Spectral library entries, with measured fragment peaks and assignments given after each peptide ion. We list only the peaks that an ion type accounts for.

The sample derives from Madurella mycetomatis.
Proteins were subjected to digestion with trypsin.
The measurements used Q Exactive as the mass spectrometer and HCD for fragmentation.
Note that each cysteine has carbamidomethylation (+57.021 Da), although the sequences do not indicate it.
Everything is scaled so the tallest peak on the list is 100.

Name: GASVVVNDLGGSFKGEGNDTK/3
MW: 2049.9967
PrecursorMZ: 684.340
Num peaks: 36
147.113 25 y1
198.087 70 b3-18
216.098 48 b3
228.135 10 internal-LGG
230.149 12 y2-18
248.160 75 y2
268.168 12 internal-SVV-18
286.176 13 internal-SVV
287.172 24 a4
297.155 86 b4-18
315.166 30 b4
329.145 60 internal-VND
343.164 32 internal-NDL
363.191 11 y3
396.225 13 b5-18
428.214 19 internal-VVND
534.252 40 y5
598.780 16 y12^2
655.326 19 y13^2
663.305 24 y6
702.312 15 y7-18
703.292 11 y7-17
720.316 100 y7
769.856 18 y15^2
770.360 21 y15^2+i
819.393 24 y16^2
831.387 11 y8-17
848.407 38 y8
995.483 20 y9
1082.512 17 y10
1139.533 25 y11
1178.540 22 y12-18
1196.552 92 y12
1292.606 13 y13-17
1309.647 13 y13
1424.678 18 y14
Reliability: firm

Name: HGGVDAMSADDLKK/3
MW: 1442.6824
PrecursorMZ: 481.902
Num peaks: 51
141.066 3 internal-SA-18
147.113 12 y1
157.097 2 internal-GV
159.077 20 internal-SA
167.093 6 a2
187.072 7 internal-DA
191.085 2 internal-MS-28
195.088 31 b2
201.069 3 internal-MS-18
201.123 4 internal-DL-28
203.067 2 internal-DD-28
214.118 3 internal-GGV
219.079 3 internal-MS
229.119 2 internal-DL
231.061 6 internal-DD
234.098 10 b3-18
242.186 14 internal-LK
252.109 15 b3
256.093 2 internal-SAD-18
257.197 7 y2-18
258.180 3 y2-17
272.125 2 internal-GVD
274.103 11 internal-SAD
275.208 29 y2
302.098 24 internal-ADD
323.182 16 a4
329.146 6 internal-GGVD
343.164 2 internal-GVDA
344.145 3 internal-DDL
345.195 2 y6^2
351.177 31 b4
388.292 16 y3
389.130 35 internal-SADD
415.182 3 internal-ADDL
448.194 26 b5-18
466.205 87 b5
503.318 15 y4
509.247 40 a6
519.231 19 b6-18
537.242 100 b6
600.338 2 y5-18
618.346 22 y5
640.285 4 b13-18^2
650.272 2 b7-18
668.282 13 b7
671.375 2 y6-18
689.382 18 y6
737.305 6 b8-18
758.404 3 y7-18
776.415 41 y7
907.453 3 y8
Reliability: firm

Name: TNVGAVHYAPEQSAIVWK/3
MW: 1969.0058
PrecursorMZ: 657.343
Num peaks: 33
147.113 30 y1
159.092 32 imm W
188.103 10 a2
198.087 16 b2-18
199.072 12 b2-17
216.098 100 b2
228.133 9 internal-VGA
272.160 10 internal-SAI
287.135 7 internal-QSA
316.166 14 y2-17
333.192 48 y2
355.161 37 b4-17
365.192 25 internal-GAVH
371.229 10 internal-SAIV
372.165 10 internal-HYA
432.261 26 y3
471.236 8 internal-AVHY
513.230 15 internal-PEQSA
545.342 10 y4
626.314 12 internal-PEQSAI
651.347 17 parent-18^3
662.335 7 b7-17
679.347 7 b7
703.413 12 y6
814.448 7 y7-17
825.385 14 b8-17
831.469 9 y7
869.447 27 y16-17^2
896.423 10 b9-17
913.449 9 b9
1057.565 18 y9
1128.599 13 y10
1291.648 7 y11
Reliability: firm

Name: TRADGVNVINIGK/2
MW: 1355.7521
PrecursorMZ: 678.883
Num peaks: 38
147.113 12 y1
186.124 13 y2-18
187.107 5 y2-17
200.139 7 internal-IN-28
204.135 54 y2
213.158 2 internal-VI
214.119 3 internal-VN
228.134 14 internal-IN
241.129 10 b2-17
258.156 3 b2
317.218 19 y3
327.203 5 internal-NVI
329.192 3 b3
348.674 2 b7-18^2
357.679 6 b7^2
407.215 15 b8^2
414.234 5 y4-17
431.262 15 y4
444.220 38 b4
501.241 7 b5
544.343 3 y5
572.313 5 a6
600.311 15 b6
686.359 7 a7
697.329 6 b7-17
714.353 100 b7
785.427 54 a8
796.401 6 b8-17
813.421 85 b8
898.512 26 a9
926.507 29 b9
1012.552 15 a10
1023.527 4 b10-17
1040.549 65 b10
1125.641 28 a11
1153.638 4 b11
1154.636 5 b11+i
1210.648 6 b12
Reliability: firm

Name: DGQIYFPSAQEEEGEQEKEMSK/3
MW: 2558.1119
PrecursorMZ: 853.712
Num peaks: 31
145.061 13 a2
157.097 9 internal-PS-28
167.081 10 internal-PS-18
173.056 31 b2
185.092 17 internal-PS
186.088 11 internal-GQ
216.134 6 y2-18
234.145 18 y2
238.119 16 internal-PSA-18
249.160 11 internal-IY-28
256.128 14 internal-PSA
258.109 8 internal-QE
277.155 10 internal-IY
283.104 21 b3-18
301.114 100 b3
315.129 7 internal-GEQ
332.159 8 internal-FPS
365.186 17 y3
384.187 16 internal-PSAQ
386.202 8 a4
414.198 10 b4
494.225 16 y4
622.325 17 y5
751.356 11 y6
790.836 10 y13^2
918.398 36 y16^2
1065.489 25 y9
1194.533 15 y10
1323.566 17 y11
1434.613 9 y12-18
1452.623 21 y12
Reliability: firm

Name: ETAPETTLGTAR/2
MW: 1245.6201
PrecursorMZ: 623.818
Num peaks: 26
158.092 6 y1-17
159.076 3 internal-GT
173.093 3 internal-TA
175.119 23 y1
199.108 29 internal-PE-28
203.103 11 a2
213.088 38 b2-18
227.102 32 internal-PE
229.130 6 y2-17
231.098 5 b2
246.155 7 y2
284.124 16 b3-18
298.140 5 internal-APE
310.140 6 internal-PET-18
328.150 4 internal-PET
387.199 6 y4-17
404.225 29 y4
464.246 6 y9-18^2
473.253 14 y9^2
517.313 22 y5
618.359 30 y6
719.404 77 y7
830.435 16 y8-18
848.446 50 y8
945.501 100 y9
1016.535 14 y10
Reliability: firm